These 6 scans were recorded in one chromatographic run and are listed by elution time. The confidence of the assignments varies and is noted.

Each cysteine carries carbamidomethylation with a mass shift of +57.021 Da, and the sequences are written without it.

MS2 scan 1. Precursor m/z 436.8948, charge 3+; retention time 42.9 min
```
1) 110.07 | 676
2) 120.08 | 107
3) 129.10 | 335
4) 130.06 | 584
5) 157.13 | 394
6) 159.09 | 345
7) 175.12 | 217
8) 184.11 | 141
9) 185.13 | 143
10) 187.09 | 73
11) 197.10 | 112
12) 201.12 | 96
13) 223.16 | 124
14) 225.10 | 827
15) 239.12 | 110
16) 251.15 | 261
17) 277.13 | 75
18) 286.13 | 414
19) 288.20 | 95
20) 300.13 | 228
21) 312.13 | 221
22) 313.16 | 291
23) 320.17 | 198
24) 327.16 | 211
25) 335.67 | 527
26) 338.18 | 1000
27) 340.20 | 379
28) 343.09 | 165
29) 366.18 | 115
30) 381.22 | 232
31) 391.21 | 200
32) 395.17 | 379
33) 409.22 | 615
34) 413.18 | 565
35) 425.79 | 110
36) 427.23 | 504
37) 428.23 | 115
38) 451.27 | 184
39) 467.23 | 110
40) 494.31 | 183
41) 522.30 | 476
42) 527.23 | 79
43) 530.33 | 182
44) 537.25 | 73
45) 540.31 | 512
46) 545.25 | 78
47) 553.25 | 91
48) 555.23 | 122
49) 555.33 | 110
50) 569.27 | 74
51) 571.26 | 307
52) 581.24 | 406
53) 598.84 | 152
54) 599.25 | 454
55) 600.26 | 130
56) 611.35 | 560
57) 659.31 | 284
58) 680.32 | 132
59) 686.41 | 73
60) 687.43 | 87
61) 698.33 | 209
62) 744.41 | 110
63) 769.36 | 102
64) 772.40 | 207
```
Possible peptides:
- SSHTWVALSHIA (prob. 0.99)
Modified residues: none
Formula: C59H89N17O17
Theoretical neutral mass: 1307.6622 Da
Matched intensity: 61%
Neutral mass: 1307.663 Da
Specificity: one end was not made by the enzyme
Assignments:
imm. H 110.07
imm. W 159.09
y2-H2O 185.13
int SH-CO 197.10
int LS 201.12
int HI-CO 223.16
int SH 225.10
int HT 239.12
int HI 251.15
b5++ 300.13
b3 312.13
int LSH-H2O 320.17
int LSH 338.18
y3 340.20
b4-H2O 395.17
y4-H2O 409.22
b4 413.18
y4 427.23
int LSHI 451.27
y5-H2O 522.30
y5 540.31
a5 571.26
b5-H2O 581.24
b5 599.25
y6 611.35
b6-H2O 680.32
b6 698.33
b7 769.36

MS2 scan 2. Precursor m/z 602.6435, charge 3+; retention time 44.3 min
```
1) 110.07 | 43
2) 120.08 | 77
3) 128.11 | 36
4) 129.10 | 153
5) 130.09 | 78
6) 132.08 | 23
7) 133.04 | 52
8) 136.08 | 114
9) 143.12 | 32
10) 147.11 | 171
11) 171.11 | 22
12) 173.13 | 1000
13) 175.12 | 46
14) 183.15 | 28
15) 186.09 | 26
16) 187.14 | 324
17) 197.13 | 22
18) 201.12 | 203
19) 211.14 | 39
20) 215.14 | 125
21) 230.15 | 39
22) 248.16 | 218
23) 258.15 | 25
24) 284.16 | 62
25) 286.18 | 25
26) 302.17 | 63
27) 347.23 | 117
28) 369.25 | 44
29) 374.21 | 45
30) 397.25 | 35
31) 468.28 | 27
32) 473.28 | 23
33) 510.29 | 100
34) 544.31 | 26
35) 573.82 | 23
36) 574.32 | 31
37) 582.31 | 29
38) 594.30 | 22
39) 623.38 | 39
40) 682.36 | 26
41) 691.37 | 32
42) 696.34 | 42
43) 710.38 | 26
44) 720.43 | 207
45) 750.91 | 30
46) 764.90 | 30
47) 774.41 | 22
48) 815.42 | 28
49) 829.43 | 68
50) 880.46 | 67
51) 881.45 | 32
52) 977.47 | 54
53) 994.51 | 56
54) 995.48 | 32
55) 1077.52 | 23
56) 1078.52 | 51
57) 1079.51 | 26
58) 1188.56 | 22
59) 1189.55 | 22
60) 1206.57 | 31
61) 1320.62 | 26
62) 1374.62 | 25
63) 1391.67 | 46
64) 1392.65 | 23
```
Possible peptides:
- SITIANQTN(-17.03)CPLYVTK (prob. 0.65)
- SITIANQ(-17.03)TNCPLYVTK (prob. 0.05)
Neutral mass: 1804.909 Da
Assignments for the first candidate:
y1-H2O 129.10
y1-NH3 130.09
imm. C(cam) 133.04
imm. Y 136.08
y1 147.11
a2 173.13
int PL-CO 183.15
int AN 186.09
int IT-CO 187.14
int IT-H2O 197.13
b2 201.12
int PL 211.14
int IT 215.14
y2-H2O 230.15
y2 248.16
b3-H2O 284.16
int TIA 286.18
b3 302.17
y3 347.23
int PLY 374.21
b4-H2O 397.25
b5-H2O 468.28
int PLYV 473.28
y4 510.29
y5 623.38
y12++ 696.34
b7-H2O 710.38
y6 720.43
y7 880.46
y8 977.47
y9 1078.52
y10-H2O 1188.56
y10-NH3 1189.55
y10 1206.57
y11 1320.62
y12-NH3 1374.62
y12 1391.67

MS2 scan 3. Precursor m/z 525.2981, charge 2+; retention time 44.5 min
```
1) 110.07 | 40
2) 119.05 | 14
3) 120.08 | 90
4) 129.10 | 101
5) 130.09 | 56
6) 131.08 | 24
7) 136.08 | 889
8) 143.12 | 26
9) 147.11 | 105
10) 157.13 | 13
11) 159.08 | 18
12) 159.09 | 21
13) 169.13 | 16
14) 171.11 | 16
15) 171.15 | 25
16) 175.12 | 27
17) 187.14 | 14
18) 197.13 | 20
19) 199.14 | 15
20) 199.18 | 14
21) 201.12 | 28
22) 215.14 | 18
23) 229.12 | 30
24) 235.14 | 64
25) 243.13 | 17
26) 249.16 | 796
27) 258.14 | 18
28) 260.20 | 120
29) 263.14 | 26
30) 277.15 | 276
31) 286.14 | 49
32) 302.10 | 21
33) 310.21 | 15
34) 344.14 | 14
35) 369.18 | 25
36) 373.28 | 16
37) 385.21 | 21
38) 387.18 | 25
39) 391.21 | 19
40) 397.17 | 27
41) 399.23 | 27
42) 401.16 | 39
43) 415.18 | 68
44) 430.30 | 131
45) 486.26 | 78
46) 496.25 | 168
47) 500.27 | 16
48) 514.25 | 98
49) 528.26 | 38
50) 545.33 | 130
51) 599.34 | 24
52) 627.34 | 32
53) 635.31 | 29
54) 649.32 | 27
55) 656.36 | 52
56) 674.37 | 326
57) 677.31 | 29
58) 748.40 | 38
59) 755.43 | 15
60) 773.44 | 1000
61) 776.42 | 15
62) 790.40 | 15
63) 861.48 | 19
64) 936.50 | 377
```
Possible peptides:
- LYVEDGLIK (prob. 0.99)
Modified residues: none
Formula: C49H80N10O15
Theoretical neutral mass: 1048.5805 Da
Matched intensity: 82%
Neutral mass: 1048.582 Da
Specificity: one end was not made by the enzyme
Assignments:
y1-H2O 129.10
y1-NH3 130.09
imm. Y 136.08
int GL-CO 143.12
y1 147.11
int GL 171.11
int VE-CO 201.12
int VE 229.12
int YV-CO 235.14
a2 249.16
y2 260.20
int YV 263.14
b2 277.15
int DGL 286.14
int EDG 302.10
int VED 344.14
y3 373.28
int DGLI 399.23
int VEDG 401.16
int EDGL 415.18
y4 430.30
y5 545.33
a6 649.32
y6-H2O 656.36
y6 674.37
b6 677.31
y7-H2O 755.43
y7 773.44
b7 790.40
y8 936.50

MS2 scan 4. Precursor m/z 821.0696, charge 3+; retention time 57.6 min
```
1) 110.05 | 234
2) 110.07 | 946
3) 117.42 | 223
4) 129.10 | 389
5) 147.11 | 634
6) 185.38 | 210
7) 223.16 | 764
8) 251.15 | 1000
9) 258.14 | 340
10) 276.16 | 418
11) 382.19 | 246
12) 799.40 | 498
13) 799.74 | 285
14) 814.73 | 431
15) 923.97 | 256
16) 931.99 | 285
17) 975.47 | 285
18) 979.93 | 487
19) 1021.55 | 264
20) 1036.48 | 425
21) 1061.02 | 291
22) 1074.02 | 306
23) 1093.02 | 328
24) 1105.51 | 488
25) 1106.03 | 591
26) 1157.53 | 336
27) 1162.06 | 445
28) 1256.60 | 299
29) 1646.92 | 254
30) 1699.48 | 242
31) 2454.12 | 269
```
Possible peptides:
- HLMESPANEM(+15.99)TPTRFAEIIEK picked at isotope +1 (prob. 0.65)
- HLM(+15.99)ESPANEMTPTRFAEIIEK picked at isotope +1 (prob. 0.15)
- HLMESPANEMTP(+15.99)TRFAEIIEK picked at isotope +1 (prob. 0.05)
Neutral mass: 2460.187 Da (M+1 peak)
Assignments for the first candidate:
imm. H 110.07
y1-H2O 129.10
y1 147.11
a2 223.16
b2 251.15
y2-H2O 258.14
y2 276.16
b3 382.19
p-CH4SO+++ 799.40
p-H2O+++ 814.73
y17++ 975.47
b17++ 979.93
b18++ 1036.48
b19++ 1093.02
y19++ 1105.51
b20++ 1157.53
y20++ 1162.06

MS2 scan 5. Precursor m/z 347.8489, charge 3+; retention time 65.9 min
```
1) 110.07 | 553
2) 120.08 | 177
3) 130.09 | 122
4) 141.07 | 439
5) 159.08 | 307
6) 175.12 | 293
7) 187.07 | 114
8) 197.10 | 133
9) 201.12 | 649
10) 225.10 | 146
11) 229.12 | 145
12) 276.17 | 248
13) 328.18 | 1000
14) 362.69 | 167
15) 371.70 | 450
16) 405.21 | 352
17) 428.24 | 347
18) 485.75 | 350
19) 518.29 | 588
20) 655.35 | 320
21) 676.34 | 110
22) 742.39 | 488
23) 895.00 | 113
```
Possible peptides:
- ADLSHIETR (prob. 0.99)
Modified residues: none
Formula: C43H72N14O16
Theoretical neutral mass: 1040.5251 Da
Matched intensity: 84%
Neutral mass: 1040.525 Da
Specificity: one end was not made by the enzyme
Assignments:
imm. H 110.07
a2 159.08
y1 175.12
b2 187.07
int LS 201.12
int DL 229.12
y2 276.17
y5++ 328.18
y6-H2O++ 362.69
y6++ 371.70
y3 405.21
y7++ 428.24
y8++ 485.75
y4 518.29
y5 655.35
y6 742.39

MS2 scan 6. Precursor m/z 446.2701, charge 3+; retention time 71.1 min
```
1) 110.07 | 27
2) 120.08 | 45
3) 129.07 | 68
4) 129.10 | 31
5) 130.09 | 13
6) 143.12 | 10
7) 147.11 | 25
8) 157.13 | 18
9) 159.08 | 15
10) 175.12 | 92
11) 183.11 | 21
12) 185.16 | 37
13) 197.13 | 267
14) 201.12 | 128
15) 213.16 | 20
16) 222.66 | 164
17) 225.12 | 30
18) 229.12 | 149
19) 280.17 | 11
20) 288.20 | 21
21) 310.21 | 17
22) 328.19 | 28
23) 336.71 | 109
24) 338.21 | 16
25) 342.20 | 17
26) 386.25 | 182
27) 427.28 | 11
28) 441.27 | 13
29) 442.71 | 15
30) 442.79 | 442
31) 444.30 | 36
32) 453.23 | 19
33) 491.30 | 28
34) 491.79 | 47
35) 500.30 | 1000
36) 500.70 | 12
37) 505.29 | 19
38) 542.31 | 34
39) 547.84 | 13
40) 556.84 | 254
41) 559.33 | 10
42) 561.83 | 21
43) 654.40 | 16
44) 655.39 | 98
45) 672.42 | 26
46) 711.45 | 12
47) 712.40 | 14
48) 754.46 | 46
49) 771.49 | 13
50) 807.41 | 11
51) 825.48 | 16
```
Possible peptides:
- (-18.01)-EIIDLVLDRIR (prob. 0.75)
Neutral mass: 1335.788 Da
Assignments:
y1 175.12
int LV-CO 185.16
a2 197.13
int ID-CO 201.12
int LV 213.16
y3++ 222.66
b2 225.12
int ID 229.12
y4++ 280.17
y2 288.20
a3 310.21
int DLV 328.19
y5++ 336.71
b3 338.21
int IID 342.20
y6++ 386.25
y3-NH3 427.28
int IDLV 441.27
y7++ 442.79
y3 444.30
b4 453.23
y8-H2O++ 491.30
y8-NH3++ 491.79
y8++ 500.30
y4-NH3 542.31
y9-H2O++ 547.84
y9++ 556.84
y4 559.33
y5-H2O 654.40
y5-NH3 655.39
y5 672.42
y6-NH3 754.46
y6 771.49

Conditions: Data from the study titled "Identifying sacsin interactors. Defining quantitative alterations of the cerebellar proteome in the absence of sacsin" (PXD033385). Species in the dataset: Homo sapiens and Mus musculus. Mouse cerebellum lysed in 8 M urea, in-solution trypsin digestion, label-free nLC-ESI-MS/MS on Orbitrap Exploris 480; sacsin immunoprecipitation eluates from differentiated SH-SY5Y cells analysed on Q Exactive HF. The protein sample was treated with trypsin for digestion. Fragmented by HCD.